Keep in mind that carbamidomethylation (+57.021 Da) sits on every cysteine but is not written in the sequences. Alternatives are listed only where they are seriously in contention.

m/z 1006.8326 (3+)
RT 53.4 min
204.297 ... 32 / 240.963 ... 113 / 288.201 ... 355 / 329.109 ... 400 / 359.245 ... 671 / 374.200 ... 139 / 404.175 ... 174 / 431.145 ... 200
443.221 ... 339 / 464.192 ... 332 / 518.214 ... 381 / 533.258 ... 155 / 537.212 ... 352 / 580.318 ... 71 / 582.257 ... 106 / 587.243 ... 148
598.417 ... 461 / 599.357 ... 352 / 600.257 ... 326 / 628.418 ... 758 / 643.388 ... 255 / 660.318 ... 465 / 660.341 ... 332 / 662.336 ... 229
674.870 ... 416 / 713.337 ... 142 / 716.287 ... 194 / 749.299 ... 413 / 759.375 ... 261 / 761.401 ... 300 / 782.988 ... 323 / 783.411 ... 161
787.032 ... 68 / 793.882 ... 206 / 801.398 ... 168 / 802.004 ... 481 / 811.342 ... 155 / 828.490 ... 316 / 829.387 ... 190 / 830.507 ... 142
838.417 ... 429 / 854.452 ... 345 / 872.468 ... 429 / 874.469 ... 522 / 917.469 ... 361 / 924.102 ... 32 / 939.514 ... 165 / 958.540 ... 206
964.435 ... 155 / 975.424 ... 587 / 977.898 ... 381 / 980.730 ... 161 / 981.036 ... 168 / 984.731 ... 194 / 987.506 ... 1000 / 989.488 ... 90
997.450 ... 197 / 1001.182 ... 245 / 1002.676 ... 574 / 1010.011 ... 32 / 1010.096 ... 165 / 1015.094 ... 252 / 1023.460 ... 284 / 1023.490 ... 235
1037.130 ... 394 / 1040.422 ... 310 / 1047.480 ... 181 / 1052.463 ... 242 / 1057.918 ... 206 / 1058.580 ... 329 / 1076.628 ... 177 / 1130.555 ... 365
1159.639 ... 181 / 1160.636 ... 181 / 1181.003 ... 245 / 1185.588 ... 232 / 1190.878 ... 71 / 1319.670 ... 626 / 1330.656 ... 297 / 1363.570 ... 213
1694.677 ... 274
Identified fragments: y2 +LR at 288.201 | y3 +A at 359.245 | y6 +GVL at 628.418 | y8 +AE at 828.490 | y10 +TE at 1058.580 | y11 +T at 1159.639 | y11++ at 580.318 | y12 +C at 1319.670 | y12++ at 660.341 | y15++ +NEI at 838.417 | y17++ +TG at 917.469 | y21++ at 1130.555 | b4 at 464.192 | b6 +PV at 660.318 | b7 +V at 759.375 | b8 +L at 872.468 | b9 +D at 987.506 | b11 +PT at 1185.588 | y9-H2O at 939.514 | b8-H2O at 854.452 | internal PTTGNE at 600.257 | y11 iso1 at 1160.636
Putative peptide: FGVCPVVLDPTTGNEICTTEAEGVLALR
Assignment confidence: almost certain, 99%
Other candidates: none in contention
Mods: only the fixed ones
Chemical formula: C130H212N34O44S2
Calculated mass: 3017.4838 Da
Species: Chlamydomonas reinhardtii
Precursor neutral mass: 3017.476 Da

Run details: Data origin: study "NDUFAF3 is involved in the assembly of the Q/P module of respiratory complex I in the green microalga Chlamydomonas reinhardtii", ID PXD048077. Biological source: Chlamydomonas reinhardtii. Digestion enzyme: trypsin. Data acquired on Q Exactive.